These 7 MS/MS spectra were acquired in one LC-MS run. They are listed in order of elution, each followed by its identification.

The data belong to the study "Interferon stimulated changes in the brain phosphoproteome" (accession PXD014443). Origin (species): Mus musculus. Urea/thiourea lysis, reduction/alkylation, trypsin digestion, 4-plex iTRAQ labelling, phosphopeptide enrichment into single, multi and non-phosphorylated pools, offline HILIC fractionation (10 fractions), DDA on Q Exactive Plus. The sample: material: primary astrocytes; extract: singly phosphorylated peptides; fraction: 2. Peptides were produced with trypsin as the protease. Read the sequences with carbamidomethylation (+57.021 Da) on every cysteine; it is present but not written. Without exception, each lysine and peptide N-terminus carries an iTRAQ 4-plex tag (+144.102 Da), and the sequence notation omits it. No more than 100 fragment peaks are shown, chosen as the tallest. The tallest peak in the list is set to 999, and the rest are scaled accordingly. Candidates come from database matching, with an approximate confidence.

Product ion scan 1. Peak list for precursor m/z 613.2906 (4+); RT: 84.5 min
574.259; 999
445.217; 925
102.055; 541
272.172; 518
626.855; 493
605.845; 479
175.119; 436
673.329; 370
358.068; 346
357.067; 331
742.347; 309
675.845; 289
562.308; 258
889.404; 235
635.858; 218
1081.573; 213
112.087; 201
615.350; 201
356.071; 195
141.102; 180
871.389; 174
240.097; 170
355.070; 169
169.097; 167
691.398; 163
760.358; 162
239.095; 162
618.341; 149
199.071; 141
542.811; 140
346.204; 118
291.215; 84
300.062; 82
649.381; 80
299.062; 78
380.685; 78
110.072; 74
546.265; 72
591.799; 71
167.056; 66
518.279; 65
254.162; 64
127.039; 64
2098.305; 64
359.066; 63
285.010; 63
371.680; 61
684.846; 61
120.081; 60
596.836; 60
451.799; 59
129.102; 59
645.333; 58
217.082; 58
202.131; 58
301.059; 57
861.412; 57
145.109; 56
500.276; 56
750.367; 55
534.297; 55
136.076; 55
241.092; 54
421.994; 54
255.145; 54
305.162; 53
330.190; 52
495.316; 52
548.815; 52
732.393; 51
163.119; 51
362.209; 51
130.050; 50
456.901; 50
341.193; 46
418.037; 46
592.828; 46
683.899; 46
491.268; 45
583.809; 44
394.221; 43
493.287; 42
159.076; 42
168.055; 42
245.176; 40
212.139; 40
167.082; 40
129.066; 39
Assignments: y(1) 175.119, y(2) 272.172, b(1) 202.131, b(3) 330.190, b(4) 445.217, b(5) 574.259, b(6) 673.329, b(7) 760.358, b(8) 889.404, y(2)-H2O 254.162, y(2)-NH3 255.145, y(3)-H3PO4 341.193, y(6)-H3PO4 691.398, y(6)-H3PO4(2+) 346.204, y(10)-H3PO4(2+) 591.799, y(12)-H3PO4(2+) 675.845, y(13)-H3PO4(2+) 732.393, b(7)-H2O 742.347, b(8)-H2O 871.389, a(2) 245.176, a(5) 546.265, a(6) 645.333, a(8) 861.412, int. AG 129.066, int. PA-CO 141.102, int. PA 169.097, int. SE-H2O 199.071, int. SE 217.082, int. PAPAR 493.287, immonium E 102.055, immonium R-NH3 112.087, tag ion 145.109
Top hit: GAGDEVSELPAPARS(ph)PPRS(ph)PR - confident
Intensity explained: 53%
From protein: Voltage-dependent calcium channel beta subunit-associated regulatory protein (Cbarp, Q66L44)
Protein's organism: Mus musculus
Order not shown by the fragments: A2-G3, L9-S19

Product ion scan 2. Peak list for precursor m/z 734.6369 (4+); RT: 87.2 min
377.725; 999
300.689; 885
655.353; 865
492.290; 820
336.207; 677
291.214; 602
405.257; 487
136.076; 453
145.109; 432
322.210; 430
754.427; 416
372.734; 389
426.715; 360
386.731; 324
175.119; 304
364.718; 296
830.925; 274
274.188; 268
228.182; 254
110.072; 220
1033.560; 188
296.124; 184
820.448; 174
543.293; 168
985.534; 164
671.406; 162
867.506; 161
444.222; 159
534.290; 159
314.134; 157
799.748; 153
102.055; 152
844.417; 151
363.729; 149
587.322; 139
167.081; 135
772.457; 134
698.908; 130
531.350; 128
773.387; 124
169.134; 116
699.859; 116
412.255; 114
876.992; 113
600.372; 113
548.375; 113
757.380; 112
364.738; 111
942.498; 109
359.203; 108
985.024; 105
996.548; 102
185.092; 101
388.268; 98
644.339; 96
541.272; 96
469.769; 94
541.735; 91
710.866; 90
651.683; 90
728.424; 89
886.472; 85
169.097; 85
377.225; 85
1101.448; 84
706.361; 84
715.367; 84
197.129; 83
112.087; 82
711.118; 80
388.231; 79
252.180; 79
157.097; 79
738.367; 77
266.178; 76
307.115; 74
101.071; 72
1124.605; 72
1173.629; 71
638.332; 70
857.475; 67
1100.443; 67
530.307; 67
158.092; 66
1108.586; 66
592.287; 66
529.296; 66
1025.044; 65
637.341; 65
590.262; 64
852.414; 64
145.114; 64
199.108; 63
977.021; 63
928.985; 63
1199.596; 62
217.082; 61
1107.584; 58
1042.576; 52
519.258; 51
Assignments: y(1) 291.214, y(2) 405.257, y(3) 492.290, y(4) 655.353, y(5) 754.427, y(6) 867.506, y(7) 996.548, y(8) 1124.605, y(9)(2+) 698.908, y(11)(2+) 820.448, y(12)(2+) 876.992, y(14)(2+) 985.024, y(15)(2+) 1033.560, b(2) 531.350, b(2)(2+) 266.178, b(8)(2+) 592.287, y(1)-NH3 274.188, y(2)-NH3 388.231, y(4)-H2O 637.341, y(4)-NH3 638.332, y(8)-NH3 1107.584, y(15)-NH3(2+) 1025.044, b(3)-H3PO4 600.372, b(3)-H3PO4(2+) 300.689, b(4)-H3PO4 671.406, b(4)-H3PO4(2+) 336.207, b(5)-H3PO4 772.457, b(5)-H2O 852.414, b(5)-H3PO4(2+) 386.731, b(5)-H2O(2+) 426.715, b(8)-H3PO4(2+) 543.293, b(12)-H3PO4(2+) 857.475, b(15)-H3PO4(2+) 1042.576, b(17)-H3PO4(2+) 1173.629, int. PS-CO 157.097, int. PS-H2O 167.081, int. PS 185.092, int. TP 199.108, int. SE 217.082, int. PSE-H2O 296.124, int. PSE 314.134, int. EKQ 530.307, immonium Q 101.071, immonium E 102.055, immonium Y 136.076, tag ion 145.109, y(14)(2+)+i 985.534, y(8)-NH3+i 1108.586
Top hit: KNS(ph)ATPSELNEKQELVYSNK - confident
Intensity explained: 58%
From protein: Optineurin (Optn, Q8K3K8)
Protein's organism: Mus musculus
Order not shown by the fragments: K1-N2, S3-T5, S7-E8, N10-E11

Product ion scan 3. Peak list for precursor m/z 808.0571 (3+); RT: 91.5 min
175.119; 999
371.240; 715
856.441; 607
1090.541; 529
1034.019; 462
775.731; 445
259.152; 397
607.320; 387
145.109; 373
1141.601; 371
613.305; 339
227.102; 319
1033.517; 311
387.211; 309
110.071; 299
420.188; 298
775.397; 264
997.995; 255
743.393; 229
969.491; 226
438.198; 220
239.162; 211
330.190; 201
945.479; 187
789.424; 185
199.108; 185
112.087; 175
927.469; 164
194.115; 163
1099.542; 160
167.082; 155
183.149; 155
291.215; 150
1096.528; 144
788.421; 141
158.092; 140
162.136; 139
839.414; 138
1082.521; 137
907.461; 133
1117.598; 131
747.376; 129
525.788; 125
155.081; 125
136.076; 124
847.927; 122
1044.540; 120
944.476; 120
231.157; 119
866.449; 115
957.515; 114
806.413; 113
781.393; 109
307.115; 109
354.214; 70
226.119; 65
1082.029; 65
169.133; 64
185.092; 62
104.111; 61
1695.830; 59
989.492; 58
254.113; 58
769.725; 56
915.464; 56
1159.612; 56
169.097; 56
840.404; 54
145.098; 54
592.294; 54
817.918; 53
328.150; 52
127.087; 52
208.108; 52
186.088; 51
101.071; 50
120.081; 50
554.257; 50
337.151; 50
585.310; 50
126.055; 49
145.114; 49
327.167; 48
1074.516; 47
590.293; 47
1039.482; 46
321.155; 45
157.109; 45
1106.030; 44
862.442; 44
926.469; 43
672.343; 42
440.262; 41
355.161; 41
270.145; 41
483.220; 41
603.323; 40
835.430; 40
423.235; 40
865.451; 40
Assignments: y(1) 175.119, y(3) 371.240, b(1) 259.152, b(2) 330.190, b(3) 387.211, b(5) 613.305, b(10)(2+) 592.294, b(15)(2+) 817.918, y(1)-H2O 157.109, y(1)-NH3 158.092, y(3)-NH3 354.214, y(4)-H3PO4 440.262, y(5)-H3PO4 603.323, y(7)-H3PO4 747.376, y(9)-H3PO4 957.515, y(10)-H3PO4 1044.540, y(11)-H3PO4 1141.601, y(14)-H3PO4(2+) 743.393, y(16)-H3PO4(2+) 856.441, y(18)-H3PO4(2+) 969.491, y(19)-H3PO4(2+) 997.995, y(20)-H3PO4(2+) 1033.517, a(1) 231.157, a(5) 585.310, parent-H3PO4(3+) 775.397, int. GP-CO 127.087, int. GP 155.081, int. PS-H2O 167.082, int. PS 185.092, int. PE-CO 199.108, int. AGP 226.119, int. PE 227.102, int. PET 328.150, int. AGPE 355.161, immonium R-NH3 112.087, immonium Y 136.076, tag ion 145.109, parent-H3PO4(3+)+i 775.731, y(20)-H3PO4(2+)+i 1034.019
Top hit: NAGPEPETSRPSPLGSYS(ph)PVR - confident
Intensity explained: 57%
From protein: AP-4 complex accessory subunit RUSC2 (Rusc2, Q80U22)
Protein's organism: Mus musculus
Order not shown by the fragments: P4-E5, P6-R10, P11-G15, S16-S18, P19-V20

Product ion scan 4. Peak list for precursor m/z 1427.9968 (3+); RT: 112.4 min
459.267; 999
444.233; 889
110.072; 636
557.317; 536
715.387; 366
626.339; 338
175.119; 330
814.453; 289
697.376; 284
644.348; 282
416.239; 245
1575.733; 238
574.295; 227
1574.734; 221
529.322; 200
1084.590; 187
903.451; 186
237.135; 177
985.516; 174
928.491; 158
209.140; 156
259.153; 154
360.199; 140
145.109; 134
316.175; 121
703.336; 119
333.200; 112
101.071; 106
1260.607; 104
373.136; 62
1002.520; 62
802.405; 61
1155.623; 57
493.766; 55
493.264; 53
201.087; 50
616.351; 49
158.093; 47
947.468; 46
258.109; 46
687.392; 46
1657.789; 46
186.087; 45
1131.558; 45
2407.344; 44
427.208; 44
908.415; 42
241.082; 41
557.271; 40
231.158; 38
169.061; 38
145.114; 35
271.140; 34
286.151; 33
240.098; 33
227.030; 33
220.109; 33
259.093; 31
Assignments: y(1) 175.119, y(3) 360.199, y(4) 459.267, y(5) 574.295, y(6) 703.336, y(7) 802.405, y(8) 903.451, y(9) 1002.520, y(10) 1131.558, y(11) 1260.607, y(14) 1574.734, b(1) 259.153, b(2) 316.175, b(3) 444.233, b(4) 557.317, b(5) 644.348, b(6) 715.387, b(7) 814.453, b(8) 928.491, b(9) 985.516, b(10) 1084.590, b(11) 1155.623, y(1)-NH3 158.093, y(2)-NH3 286.151, y(5)-NH3 557.271, b(3)-NH3 427.208, b(5)-H2O 626.339, b(6)-H2O 697.376, a(1) 231.158, a(3) 416.239, a(4) 529.322, a(5) 616.351, a(6) 687.392, int. GQ 186.087, int. AE 201.087, int. VH-CO 209.140, int. VH 237.135, int. EQ-H2O 240.098, int. EE-H2O 241.082, int. EQ 258.109, int. EE 259.093, int. VNG 271.140, int. QED 373.136, immonium Q 101.071, immonium H 110.072, tag ion 145.109, y(14)+i 1575.733
Top hit: NGQLSAVNGVAEQEDVHVQEESQDGQEEEVTVEDVGQR - confident
Intensity explained: 94%
From protein: A-kinase anchor protein 12 (Akap12, Q9WTQ5)
Protein's organism: Mus musculus
Order not shown by the fragments: E12-D24, G25-E27, G36-Q37

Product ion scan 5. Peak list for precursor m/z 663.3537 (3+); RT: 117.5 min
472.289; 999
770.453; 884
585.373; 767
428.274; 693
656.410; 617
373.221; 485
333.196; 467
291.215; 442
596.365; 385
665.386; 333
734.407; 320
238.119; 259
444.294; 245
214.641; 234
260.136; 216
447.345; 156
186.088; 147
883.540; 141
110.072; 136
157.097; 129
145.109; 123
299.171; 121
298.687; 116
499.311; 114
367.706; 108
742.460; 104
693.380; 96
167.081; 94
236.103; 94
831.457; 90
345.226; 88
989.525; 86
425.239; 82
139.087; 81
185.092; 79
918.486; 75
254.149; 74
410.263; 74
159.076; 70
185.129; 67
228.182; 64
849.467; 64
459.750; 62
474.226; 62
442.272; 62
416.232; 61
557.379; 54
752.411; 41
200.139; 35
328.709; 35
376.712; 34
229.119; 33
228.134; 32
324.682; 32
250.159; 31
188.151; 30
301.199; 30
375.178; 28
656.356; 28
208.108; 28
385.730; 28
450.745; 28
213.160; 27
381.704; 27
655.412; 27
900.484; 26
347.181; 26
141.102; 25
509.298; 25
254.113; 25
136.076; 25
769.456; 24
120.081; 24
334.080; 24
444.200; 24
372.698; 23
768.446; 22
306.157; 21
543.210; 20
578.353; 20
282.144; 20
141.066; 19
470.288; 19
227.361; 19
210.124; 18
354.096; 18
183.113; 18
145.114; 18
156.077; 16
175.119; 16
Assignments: y(1) 291.215, y(2) 428.274, y(2)(2+) 214.641, y(3) 499.311, y(3)(2+) 250.159, y(4) 596.365, y(4)(2+) 298.687, y(7)(2+) 474.226, b(1) 260.136, b(2) 373.221, b(3) 472.289, b(4) 585.373, b(5) 656.410, b(6) 770.453, b(7) 883.540, y(2)-H2O 410.263, y(4)-H2O 578.353, y(5)-H3PO4 665.386, y(5)-H3PO4(2+) 333.196, y(6)-H3PO4 752.411, y(6)-H3PO4(2+) 376.712, y(7)-H3PO4 849.467, y(7)-H3PO4(2+) 425.239, a(2) 345.226, a(3) 444.294, a(4) 557.379, a(6) 742.460, int. AS-H2O 141.066, int. SP-CO 157.097, int. AS 159.076, int. SP-H2O 167.081, int. SP 185.092, int. LA 185.129, int. AN 186.088, int. NL-CO 200.139, int. LV 213.160, int. NL 228.134, int. LAN 299.171, int. PAH 306.157, immonium H 110.072, tag ion 145.109
Top hit: DLVLANLASPSS(ph)PAHK - confident
Intensity explained: 78%
From protein: Telomeric repeat-binding factor 2 (Terf2, O35144)
Protein's organism: Mus musculus
Order not shown by the fragments: A8-S9, P10-S12

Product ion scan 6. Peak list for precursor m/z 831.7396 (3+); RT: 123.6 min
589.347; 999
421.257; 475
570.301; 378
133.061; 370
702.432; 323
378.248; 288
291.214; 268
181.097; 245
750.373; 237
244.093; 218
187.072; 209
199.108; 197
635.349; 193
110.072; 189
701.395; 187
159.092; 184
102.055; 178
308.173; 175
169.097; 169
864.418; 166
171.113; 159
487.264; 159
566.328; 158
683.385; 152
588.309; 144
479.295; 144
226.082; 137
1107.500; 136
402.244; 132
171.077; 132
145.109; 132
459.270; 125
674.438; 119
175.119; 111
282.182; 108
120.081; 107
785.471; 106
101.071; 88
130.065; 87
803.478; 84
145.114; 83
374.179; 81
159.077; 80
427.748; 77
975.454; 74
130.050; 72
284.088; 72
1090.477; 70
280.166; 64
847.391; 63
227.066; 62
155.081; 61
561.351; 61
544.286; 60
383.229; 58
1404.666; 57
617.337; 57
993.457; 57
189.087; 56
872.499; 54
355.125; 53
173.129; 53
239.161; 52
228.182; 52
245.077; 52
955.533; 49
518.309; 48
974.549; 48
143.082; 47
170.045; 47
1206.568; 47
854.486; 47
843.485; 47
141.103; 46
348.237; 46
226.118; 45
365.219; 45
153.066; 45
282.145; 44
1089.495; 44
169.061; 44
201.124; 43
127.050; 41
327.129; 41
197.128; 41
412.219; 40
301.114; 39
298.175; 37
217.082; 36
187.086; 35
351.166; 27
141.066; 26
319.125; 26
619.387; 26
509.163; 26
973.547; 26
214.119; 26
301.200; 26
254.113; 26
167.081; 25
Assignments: y(1) 291.214, y(2) 378.248, y(3) 479.295, y(4) 566.328, b(1) 308.173, b(2) 421.257, b(3) 518.309, b(4) 589.347, b(5) 702.432, b(6) 803.478, y(5)-H3PO4 635.349, y(6)-H3PO4 750.373, y(7)-H3PO4 864.418, y(8)-H3PO4 993.457, y(9)-H3PO4 1107.500, y(10)-H3PO4 1206.568, y(12)-H3PO4 1404.666, b(6)-H2O 785.471, b(7)-H2O 872.499, b(8)-H2O 973.547, a(4) 561.351, a(5) 674.438, int. PTV-H2O 280.166, int. LPA 282.182, int. PTV 298.175, int. PAIT 383.229, int. PTVN 412.219, immonium E 102.055, tag ion 145.109
Top hit: YLPAITSTPTVNENDS(ph)STSK - probable
Intensity explained: 44%
From protein: Pericentriolar material 1 protein (Pcm1, Q9R0L6)
Protein's organism: Mus musculus
Order not shown by the fragments: S7-S16
Likely also present: DNLTLWTSENQGDEGDAGEGEN, charge 3, m/z 832.35; its peaks: y(1) 133.061, y(3) 319.125, b(2) 374.179, b(3) 487.264, b(4) 588.309, b(5) 701.395

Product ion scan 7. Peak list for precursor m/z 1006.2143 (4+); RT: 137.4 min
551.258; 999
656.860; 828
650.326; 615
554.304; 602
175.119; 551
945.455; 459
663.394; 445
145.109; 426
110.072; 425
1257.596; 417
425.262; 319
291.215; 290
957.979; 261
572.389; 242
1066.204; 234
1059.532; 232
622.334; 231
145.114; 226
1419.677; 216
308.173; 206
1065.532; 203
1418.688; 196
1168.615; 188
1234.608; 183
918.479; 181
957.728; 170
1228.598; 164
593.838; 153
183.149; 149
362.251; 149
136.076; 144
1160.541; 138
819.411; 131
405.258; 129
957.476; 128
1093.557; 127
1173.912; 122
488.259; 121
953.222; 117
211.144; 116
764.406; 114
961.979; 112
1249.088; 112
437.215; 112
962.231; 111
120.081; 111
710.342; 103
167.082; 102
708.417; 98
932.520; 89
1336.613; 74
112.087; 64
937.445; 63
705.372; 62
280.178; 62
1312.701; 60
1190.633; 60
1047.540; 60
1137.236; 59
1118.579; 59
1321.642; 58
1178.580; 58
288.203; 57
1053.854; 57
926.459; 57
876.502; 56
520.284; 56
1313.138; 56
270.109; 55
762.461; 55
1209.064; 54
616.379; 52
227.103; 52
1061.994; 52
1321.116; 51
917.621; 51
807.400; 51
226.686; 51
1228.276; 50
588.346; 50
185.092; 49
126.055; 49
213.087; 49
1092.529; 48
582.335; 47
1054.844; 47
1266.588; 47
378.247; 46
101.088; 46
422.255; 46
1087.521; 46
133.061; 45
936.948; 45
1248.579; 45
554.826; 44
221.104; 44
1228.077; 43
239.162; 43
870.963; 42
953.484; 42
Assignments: y(1) 175.119, y(2) 288.203, y(3) 425.262, y(4) 554.304, y(16)(2+) 945.455, b(1) 308.173, b(2) 437.215, b(3) 551.258, b(4) 650.326, b(9)(2+) 593.838, y(16)-NH3(2+) 936.948, y(20)-H3PO4(2+) 1160.541, y(21)-H3PO4(2+) 1209.064, y(22)-H3PO4(2+) 1257.596, b(11)-H3PO4 1312.701, b(11)-H3PO4(2+) 656.860, a(1) 280.178, a(4) 622.334, int. PS-H2O 167.082, int. PL-CO 183.149, int. PS 185.092, int. PL 211.144, immonium H 110.072, immonium R-NH3 112.087, immonium Y 136.076, tag ion 145.109, y(16)-NH3(2+)+i 937.445
Top hit: YENVPLIGRGS(ph)PPPTYS(ph)PSMRPTYMSVADEHLR - probable
Intensity explained: 50%
From protein: Protein tweety homolog 2 (Ttyh2, Q3TH73)
Protein's organism: Mus musculus
Order not shown by the fragments: P5-R9, G10-S17, P18-D29